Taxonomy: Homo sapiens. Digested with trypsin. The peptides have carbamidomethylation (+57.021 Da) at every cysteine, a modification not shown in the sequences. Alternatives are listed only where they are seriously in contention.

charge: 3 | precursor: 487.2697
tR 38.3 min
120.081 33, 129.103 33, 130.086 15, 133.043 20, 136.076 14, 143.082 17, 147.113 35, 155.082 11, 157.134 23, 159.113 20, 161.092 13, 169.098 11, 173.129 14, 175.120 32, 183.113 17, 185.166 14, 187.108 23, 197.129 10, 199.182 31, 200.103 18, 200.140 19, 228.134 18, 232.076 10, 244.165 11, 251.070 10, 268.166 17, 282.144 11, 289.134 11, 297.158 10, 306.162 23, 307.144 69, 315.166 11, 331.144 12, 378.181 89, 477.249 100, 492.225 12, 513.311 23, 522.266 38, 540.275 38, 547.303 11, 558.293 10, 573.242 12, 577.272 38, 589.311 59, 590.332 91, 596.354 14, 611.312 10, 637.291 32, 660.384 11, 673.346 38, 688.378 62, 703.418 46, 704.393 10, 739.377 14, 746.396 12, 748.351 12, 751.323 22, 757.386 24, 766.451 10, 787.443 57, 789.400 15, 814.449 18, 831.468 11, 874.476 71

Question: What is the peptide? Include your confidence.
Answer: QVAASTAQLLVACK [0.99]

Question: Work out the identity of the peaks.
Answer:
129.103	y1-H2O
130.086	y1-NH3
133.043	imm. C(cam)
147.113	y1
200.140	a2
228.134	b2
282.144	b3-NH3
289.134	y2-H2O
307.144	y2
331.144	int(VAC)
378.181	y3
477.249	y4
540.275	b6-H2O
558.293	b6
590.332	y5
611.312	b7-H2O
703.418	y6
739.377	b8-H2O
757.386	b8
814.449	y7-NH3
831.468	y7

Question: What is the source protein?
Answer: Talin-1 (TLN1, Q9Y490), residues 2430 to 2443 (other genes whose proteins hold it: 1).

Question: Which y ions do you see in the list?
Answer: y1, y2, y3, y4, y5, y6 and y7.

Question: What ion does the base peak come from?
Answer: You are looking at y4 at m/z 477.249, which corresponds to the last 4 residues (VACK), charge 1+.

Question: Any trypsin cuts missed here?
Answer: None.